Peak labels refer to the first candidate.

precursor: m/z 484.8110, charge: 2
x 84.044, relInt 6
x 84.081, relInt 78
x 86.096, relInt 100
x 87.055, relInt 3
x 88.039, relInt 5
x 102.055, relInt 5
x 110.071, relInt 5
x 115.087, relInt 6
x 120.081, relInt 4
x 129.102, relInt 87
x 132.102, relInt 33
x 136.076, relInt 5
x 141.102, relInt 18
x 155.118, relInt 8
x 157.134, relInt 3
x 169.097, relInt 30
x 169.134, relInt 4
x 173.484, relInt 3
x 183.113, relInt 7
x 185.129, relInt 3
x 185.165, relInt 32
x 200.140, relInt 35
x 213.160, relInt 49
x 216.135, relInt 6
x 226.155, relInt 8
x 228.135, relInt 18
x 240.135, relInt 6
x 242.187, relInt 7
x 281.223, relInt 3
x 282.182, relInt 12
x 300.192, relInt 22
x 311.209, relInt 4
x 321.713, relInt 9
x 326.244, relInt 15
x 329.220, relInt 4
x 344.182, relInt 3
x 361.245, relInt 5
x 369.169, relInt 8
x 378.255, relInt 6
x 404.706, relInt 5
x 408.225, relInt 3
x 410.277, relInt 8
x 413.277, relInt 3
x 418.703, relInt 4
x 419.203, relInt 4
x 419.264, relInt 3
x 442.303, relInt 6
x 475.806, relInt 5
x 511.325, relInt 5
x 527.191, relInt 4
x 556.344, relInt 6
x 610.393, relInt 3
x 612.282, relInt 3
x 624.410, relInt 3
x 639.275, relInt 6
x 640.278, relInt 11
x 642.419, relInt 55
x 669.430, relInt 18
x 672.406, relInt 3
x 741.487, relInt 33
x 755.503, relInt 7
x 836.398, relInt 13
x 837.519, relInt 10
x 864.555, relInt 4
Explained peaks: imm(E-H2O) at 84.044, imm(K-NH3) at 84.081, imm(L/I) at 86.096, imm(E) at 102.055, y1 at 132.102, b2-NH3 at 183.113, y2-H2O at 185.129, b2 at 200.140, y3-H2O at 282.182, y3 at 300.192, b3-NH3 at 311.209, y4 at 413.277, b8^2 at 419.264, prec-H2O^2 at 475.806, b5 at 556.344, b6 at 669.430, b8 at 837.519
Sequences that fit:
1. KAKEVLPAI, long shot
2. NLSKILPAL, long shot

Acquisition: The sample derives from Homo sapiens. The sample: run type: fraction series; strain: SK-N-MC expressing HLA-A*02:01; material: cells; health: Ewing sarcoma; treatment: interferon gamma; dose: 100 IU/mL; time: 24 h; extract: HLA class I peptides (bb7.2 immunoprecipitation); fraction: 9. The spectra come from peptides that were not subjected to protease digestion. Measured on Orbitrap Fusion (HCD).